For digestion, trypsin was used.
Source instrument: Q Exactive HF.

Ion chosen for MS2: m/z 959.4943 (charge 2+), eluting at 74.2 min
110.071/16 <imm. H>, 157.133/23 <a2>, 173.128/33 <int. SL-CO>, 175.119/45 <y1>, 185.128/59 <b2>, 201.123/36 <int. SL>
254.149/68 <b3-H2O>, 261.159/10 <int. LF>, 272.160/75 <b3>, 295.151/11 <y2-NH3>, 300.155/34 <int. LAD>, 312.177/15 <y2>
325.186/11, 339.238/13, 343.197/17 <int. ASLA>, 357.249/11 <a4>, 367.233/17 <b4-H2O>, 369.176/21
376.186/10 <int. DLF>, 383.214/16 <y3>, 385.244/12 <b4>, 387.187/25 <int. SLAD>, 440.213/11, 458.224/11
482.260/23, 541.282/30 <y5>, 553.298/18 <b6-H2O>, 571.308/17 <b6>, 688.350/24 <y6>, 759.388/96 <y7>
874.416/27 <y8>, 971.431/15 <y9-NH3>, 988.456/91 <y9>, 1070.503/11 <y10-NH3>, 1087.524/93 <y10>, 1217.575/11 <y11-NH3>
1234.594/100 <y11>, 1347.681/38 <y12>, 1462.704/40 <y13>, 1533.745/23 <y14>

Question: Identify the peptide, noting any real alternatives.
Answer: LASLADLFVNDAFGTAHR
How sure: 99%